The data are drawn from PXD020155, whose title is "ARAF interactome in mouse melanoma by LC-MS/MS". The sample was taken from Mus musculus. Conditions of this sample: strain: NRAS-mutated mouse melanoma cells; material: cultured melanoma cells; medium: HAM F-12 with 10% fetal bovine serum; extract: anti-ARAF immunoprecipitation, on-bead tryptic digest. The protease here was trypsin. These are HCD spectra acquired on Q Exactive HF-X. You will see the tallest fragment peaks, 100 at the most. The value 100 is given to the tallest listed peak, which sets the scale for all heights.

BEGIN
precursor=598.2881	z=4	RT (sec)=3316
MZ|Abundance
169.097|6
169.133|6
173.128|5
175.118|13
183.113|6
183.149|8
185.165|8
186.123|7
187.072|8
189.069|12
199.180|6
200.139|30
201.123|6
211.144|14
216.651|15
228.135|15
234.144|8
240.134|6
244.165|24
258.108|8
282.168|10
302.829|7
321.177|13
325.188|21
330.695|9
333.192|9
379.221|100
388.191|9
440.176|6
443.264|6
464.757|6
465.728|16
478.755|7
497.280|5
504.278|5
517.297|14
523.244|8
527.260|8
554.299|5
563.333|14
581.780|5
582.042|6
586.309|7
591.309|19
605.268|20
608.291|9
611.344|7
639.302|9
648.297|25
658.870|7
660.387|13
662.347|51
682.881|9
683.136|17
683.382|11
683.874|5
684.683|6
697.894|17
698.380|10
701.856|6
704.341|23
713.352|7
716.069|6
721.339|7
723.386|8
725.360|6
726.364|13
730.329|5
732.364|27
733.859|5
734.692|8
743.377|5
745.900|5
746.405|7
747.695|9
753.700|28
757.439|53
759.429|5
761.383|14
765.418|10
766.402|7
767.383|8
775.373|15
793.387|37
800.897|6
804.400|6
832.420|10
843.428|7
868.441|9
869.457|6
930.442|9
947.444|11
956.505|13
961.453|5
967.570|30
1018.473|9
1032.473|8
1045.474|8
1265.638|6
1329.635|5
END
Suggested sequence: MGSSIERM(+15.99)GPLGLDHMASSIER, probability 90% / M(+15.99)GSSIERMGPLGLDHMASSIER, probability 10%
The doubt is over which residue is modified.
Elemental formula: C97H164N30O34S3
Monoisotopic mass: 2389.1188 Da
Error: +1.9 ppm
Bond coverage: 10 of 21
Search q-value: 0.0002
Protein match: Heterogeneous nuclear ribonucleoprotein M (Hnrnpm, Q9D0E1)
Protein positions: 449-470
Protein's organism: Mus musculus
Order not shown by the fragments: S3-L11, G12-L13, S19-E21
What each peak is (best match): y1 at 175.12 | b2 at 189.07 | y7-H2O++ at 388.19 | y8++ at 465.73 | y4 at 504.28 | y9++ at 523.24 | y5 at 591.31 | y11++ at 608.29 | y6 at 662.35 | y20+++ at 734.69 | y21+++ at 753.70 | y7-H2O at 775.37 | y7 at 793.39 | y8 at 930.44 | y9 at 1045.47
Probably mixed in: NLPLPPPPPPR (2+), giving b2 at 228.14 | b3 at 325.19 | y5 at 563.33 | y6 at 660.39 | y7 at 757.44 | y9 at 967.57